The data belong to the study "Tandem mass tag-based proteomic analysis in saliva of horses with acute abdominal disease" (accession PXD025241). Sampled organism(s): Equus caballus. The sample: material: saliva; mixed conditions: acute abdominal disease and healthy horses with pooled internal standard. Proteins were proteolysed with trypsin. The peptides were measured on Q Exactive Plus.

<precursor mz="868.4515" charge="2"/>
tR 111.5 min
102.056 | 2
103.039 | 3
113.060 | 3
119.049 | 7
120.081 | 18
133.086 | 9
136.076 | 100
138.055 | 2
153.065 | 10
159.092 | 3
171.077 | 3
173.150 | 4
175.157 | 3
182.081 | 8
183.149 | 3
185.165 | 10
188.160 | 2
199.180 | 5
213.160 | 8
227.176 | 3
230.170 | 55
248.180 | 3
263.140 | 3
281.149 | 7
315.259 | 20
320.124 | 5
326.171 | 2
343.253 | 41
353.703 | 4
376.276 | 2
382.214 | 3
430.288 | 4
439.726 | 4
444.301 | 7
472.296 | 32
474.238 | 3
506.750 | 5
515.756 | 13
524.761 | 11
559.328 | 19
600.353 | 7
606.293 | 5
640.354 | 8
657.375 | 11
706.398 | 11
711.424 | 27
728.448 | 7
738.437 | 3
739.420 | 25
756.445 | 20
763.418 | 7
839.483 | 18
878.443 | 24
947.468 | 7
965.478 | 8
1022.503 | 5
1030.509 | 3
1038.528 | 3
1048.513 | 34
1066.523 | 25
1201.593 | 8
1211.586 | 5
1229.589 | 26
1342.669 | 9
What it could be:
#1 [TMT6plex]-ISEFGDSTYIIVY [0.99]
Modifications: a TMT 6/10/11-plex tag on the N-terminus | Calculated mass: 1734.8919 Da | Precursor mass error: -2.0 ppm | Matched intensity: 63% | From protein: Lipocalin/cytosolic fatty-acid binding domain-containing protein (A0A3Q2I444) | Termini: one end was not made by the enzyme
Interpreted peaks: [(102.056, "imm E"), (120.081, "imm F"), (136.076, "imm Y"), (182.081, "y1"), (185.165, "int IV-CO"), (199.180, "int II-CO"), (213.160, "int IV"), (227.176, "int II"), (230.170, "intact tag"), (263.140, "y2-H2O"), (281.149, "y2"), (315.259, "a1"), (320.124, "int FGD"), (343.253, "b1"), (430.288, "b2"), (559.328, "b3"), (706.398, "b4"), (763.418, "b5"), (878.443, "b6"), (947.468, "b7-H2O"), (965.478, "b7"), (1030.509, "y9"), (1038.528, "a8"), (1048.513, "b8-H2O"), (1066.523, "b8"), (1201.593, "a9"), (1211.586, "b9-H2O"), (1229.589, "b9"), (1342.669, "b10")]